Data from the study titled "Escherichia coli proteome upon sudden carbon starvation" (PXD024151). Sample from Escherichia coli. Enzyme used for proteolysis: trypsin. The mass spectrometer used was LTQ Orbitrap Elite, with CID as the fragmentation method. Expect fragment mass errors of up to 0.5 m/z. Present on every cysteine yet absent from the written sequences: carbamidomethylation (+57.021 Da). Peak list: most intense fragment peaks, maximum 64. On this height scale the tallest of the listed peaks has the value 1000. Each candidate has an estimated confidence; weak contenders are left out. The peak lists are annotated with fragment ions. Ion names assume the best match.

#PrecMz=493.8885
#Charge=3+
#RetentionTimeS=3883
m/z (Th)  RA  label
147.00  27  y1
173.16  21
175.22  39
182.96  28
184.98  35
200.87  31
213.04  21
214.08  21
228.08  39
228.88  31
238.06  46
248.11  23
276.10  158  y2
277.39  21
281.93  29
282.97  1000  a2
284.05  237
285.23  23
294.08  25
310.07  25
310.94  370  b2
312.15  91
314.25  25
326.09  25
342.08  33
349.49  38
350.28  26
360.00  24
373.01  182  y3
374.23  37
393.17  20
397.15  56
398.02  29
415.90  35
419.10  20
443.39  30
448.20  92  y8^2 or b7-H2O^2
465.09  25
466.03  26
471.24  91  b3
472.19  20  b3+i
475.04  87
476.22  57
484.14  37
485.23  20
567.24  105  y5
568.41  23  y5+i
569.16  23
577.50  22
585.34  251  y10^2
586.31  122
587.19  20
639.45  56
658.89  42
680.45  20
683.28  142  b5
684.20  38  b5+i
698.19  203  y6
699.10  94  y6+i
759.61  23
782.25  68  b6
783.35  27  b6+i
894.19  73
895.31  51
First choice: YFCDPVMGHPEK, probability 99%
Theoretical neutral mass: 1478.6323 Da; Explained intensity: 60%; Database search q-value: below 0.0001; Protein match: Pyridoxal kinase PdxY (pdxY, Q8X649); Species: Escherichia coli; Neutral mass: 1478.644 Da; Residues the ladder does not order: Y1-F2, D4-P5, G8-H9